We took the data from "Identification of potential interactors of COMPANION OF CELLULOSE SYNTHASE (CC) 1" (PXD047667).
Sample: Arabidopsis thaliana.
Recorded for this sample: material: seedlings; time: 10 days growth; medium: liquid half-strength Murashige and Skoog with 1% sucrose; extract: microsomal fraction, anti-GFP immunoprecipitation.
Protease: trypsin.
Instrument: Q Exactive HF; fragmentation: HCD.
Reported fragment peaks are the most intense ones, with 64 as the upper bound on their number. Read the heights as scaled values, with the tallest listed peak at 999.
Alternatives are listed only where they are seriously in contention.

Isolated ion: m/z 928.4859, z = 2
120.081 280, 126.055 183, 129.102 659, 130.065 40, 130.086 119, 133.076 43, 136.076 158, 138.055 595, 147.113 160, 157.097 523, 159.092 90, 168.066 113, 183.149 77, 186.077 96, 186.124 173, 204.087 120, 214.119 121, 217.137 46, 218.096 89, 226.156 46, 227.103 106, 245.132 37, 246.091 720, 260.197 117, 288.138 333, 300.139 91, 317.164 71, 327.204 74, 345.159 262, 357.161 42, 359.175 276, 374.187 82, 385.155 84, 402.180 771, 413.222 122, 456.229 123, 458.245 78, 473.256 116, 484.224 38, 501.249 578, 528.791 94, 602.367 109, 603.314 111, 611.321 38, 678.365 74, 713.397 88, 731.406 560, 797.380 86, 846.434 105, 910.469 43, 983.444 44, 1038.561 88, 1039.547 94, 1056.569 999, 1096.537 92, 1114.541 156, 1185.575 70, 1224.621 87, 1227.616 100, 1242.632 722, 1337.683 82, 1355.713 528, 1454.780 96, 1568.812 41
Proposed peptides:
1. [Carbamyl]-IMNVLGEPIDERGEIK 0.90
Mods: carbamylation on the N-terminus | Elemental formula: C79H134N22O27S | Precursor error: +3.4 ppm | Bonds covered: 11 of 15 | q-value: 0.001 | Precursor neutral mass: 1854.957 Da
Explained peaks: 129.102 = a1 | 130.086 = y1-NH3 | 147.113 = y1 | 157.097 = b1 | 186.124 = int(NV-CO) | 214.119 = int(NV) | 218.096 = int(MN-CO) | 227.103 = int(EP) | 246.091 = int(MN) | 260.197 = y2 | 288.138 = b2 | 327.204 = int(NVL) | 345.159 = int(MNV) | 374.187 = a3 | 385.155 = b3-NH3 | 402.180 = b3 | 458.245 = int(MNVL) | 473.256 = a4 | 484.224 = b4-NH3 | 501.249 = b4 | 528.791 = y9^2 | 602.367 = y5 | 678.365 = y12^2 | 713.397 = y6-H2O | 731.406 = y6 | 846.434 = y7 | 1038.561 = y9-H2O | 1039.547 = y9-NH3 | 1056.569 = y9 | 1224.621 = y11-H2O | 1242.632 = y11 | 1355.713 = y12 | 1454.780 = y13 | 1568.812 = y14